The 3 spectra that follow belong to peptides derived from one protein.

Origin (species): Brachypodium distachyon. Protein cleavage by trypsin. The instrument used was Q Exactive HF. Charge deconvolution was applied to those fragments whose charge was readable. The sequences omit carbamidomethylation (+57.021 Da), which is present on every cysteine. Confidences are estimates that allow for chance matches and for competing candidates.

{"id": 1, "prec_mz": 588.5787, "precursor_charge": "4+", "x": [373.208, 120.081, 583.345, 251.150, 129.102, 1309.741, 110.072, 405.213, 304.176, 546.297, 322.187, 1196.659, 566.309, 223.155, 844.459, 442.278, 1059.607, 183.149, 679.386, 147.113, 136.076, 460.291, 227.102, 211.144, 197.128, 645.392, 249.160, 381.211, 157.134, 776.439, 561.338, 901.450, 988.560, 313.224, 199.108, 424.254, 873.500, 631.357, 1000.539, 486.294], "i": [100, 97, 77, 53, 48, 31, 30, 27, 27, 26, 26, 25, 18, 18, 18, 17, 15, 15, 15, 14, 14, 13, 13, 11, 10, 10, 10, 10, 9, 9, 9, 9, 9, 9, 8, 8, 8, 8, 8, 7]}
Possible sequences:
1) HLAPFLPSHPVIPTGGFPLPEK	0.99
Annotated peaks: Imm-H at 110.072; Imm-F at 120.081; y1-H2O at 129.102; y1 at 147.113; int LP-CO at 183.149; int PV at 197.128; int PT at 199.108; int LP at 211.144; a2 at 223.155; int PE at 227.102; b2 at 251.150; b3-H2O at 304.176; b3 at 322.187; y3 at 373.208; y4 at 486.294; b5 at 566.309; y5 at 583.345; int PSHPVI at 631.357; b6 at 679.386; b7 at 776.439; y8 at 844.459; b9 at 1000.539; b11 at 1196.659; b12 at 1309.741

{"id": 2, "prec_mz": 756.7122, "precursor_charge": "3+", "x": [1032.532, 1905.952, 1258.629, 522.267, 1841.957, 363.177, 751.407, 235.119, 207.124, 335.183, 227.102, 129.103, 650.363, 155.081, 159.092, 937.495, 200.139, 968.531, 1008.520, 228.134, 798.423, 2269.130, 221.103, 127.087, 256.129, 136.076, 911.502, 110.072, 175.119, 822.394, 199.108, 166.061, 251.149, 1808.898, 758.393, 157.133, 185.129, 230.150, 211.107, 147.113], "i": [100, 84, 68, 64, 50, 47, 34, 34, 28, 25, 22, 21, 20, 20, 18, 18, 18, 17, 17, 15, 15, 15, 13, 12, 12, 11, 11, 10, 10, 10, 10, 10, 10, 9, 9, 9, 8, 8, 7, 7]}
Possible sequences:
1) GAPHPPQLLM(ox)SDAWTKPYSR	0.99
Annotated peaks: Imm-H at 110.072; Imm-Y at 136.076; Imm-W at 159.092; y1 at 175.119; a4 at 335.183; b4 at 363.177; y4 at 522.267; y5 at 650.363; y6 at 751.407; b8 at 798.423; b9 at 911.502; y7 at 937.495; y8 at 1008.520; y15 at 1808.898; y16-CH4SO at 1841.957; y16 at 1905.952

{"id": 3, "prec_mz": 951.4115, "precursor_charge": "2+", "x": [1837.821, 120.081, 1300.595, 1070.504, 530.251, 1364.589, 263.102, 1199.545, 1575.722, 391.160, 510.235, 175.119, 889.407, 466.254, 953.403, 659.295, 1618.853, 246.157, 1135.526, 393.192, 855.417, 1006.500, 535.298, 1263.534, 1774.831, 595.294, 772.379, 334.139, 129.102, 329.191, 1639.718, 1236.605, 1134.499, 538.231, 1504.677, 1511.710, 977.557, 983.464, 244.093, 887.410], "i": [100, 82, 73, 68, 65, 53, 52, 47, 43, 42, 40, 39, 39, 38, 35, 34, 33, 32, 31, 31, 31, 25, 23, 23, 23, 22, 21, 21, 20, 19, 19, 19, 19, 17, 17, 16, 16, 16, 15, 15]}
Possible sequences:
1) FDAGFTESQM(ox)LEHM(ox)AR	0.99
Annotated peaks: Imm-F at 120.081; y1 at 175.119; int DAG at 244.093; y2 at 246.157; b2 at 263.102; y3-CH4SO at 329.191; b3 at 334.139; b4 at 391.160; y3 at 393.192; y4-CH4SO at 466.254; a5 at 510.235; y4 at 530.251; b5 at 538.231; y5-CH4SO at 595.294; y5 at 659.295; y6 at 772.379; y7-CH4SO at 855.417; y9-CH4SO at 1070.504; y9 at 1134.499; y10-CH4SO at 1199.545; y10 at 1263.534; y11-CH4SO at 1300.595; y11 at 1364.589; y13-CH4SO at 1504.677; y14-CH4SO at 1575.722; y14 at 1639.718

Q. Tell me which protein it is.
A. Glycine cleavage system P protein (LOC100845191, I1HQW3).

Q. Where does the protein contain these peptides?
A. FDAGFTESQMLEHMAR (117-132), HLAPFLPSHPVIPTGGFPLPEK (787-808), GAPHPPQLLMSDAWTKPYSR (962-981).

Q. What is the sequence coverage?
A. 6% of the protein: 58 of 1033 residues.